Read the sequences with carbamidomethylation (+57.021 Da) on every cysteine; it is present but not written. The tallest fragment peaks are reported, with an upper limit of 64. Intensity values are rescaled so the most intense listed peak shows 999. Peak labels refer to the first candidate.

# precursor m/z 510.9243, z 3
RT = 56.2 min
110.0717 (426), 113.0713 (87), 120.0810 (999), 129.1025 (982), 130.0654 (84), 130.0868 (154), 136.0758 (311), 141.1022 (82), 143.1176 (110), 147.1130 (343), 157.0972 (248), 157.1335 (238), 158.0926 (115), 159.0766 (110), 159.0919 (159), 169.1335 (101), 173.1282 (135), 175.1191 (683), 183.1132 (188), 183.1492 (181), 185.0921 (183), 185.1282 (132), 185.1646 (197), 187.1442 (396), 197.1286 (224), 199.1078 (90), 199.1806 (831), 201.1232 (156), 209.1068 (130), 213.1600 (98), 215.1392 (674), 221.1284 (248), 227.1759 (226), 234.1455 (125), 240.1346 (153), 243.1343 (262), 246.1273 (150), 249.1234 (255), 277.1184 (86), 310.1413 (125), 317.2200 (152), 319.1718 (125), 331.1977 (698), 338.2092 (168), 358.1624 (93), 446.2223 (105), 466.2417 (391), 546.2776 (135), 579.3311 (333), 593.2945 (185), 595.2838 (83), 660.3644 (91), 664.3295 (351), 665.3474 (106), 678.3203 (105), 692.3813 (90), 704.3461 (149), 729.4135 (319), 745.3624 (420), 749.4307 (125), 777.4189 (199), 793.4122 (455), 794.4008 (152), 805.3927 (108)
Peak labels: imm H = 110.07, imm F = 120.08, a2 = 157.10, y1-NH3 = 158.09, y1 = 175.12, b2 = 185.09, y4 = 546.28, y6 = 704.35, y7 = 805.39
Peptide: SPIEDLATGTSFHR
ID confidence: 0.90
Competing matches: none found
Modified residues: none
Molecular formula: C66H103N19O23
Precursor mass error: +2.4 ppm
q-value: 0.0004

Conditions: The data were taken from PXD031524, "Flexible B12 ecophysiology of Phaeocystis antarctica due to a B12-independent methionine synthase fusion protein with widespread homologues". Organism: Phaeocystis antarctica. Proteolysis was carried out with trypsin. Source instrument: Q Exactive.